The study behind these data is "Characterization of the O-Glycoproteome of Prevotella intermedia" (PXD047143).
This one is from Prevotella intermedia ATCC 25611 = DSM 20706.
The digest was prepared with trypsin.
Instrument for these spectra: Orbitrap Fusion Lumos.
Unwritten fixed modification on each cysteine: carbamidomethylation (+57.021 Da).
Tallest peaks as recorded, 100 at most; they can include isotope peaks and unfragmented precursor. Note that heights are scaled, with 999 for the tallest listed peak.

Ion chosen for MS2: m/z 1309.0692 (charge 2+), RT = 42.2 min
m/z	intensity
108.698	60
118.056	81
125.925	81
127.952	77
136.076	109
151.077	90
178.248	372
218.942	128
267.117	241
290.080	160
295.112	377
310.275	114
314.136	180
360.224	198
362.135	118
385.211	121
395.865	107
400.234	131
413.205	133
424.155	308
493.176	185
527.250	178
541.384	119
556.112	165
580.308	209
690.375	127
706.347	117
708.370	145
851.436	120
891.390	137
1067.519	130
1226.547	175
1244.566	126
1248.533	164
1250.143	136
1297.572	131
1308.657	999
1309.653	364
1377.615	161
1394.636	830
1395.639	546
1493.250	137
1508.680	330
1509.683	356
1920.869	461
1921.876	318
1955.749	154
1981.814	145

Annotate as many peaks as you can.
y3 +NVK at 360.224, y5 +GY at 580.308, y6 +Q at 708.370, y7 +E(+14.02) at 851.436, y10 +CTN at 1226.547, y11 +A at 1297.572, y12 +P at 1394.636, y13 +N at 1508.680, y17 at 1920.869, b2 +MY at 295.112, b3 +E at 424.155, y12-NH3 at 1377.615, a2 at 267.117, int(EC) at 290.080, int(PTD) at 314.136, int(PTDV) at 413.205, int(PTDVN) at 527.250, imm. Y at 136.076, y12 iso1 at 1395.639, y13 iso1 at 1509.683, y17 iso1 at 1921.876

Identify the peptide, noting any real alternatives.
1. MYECLPTDVNPACTNE(+14.02)QGYNVK, 0.90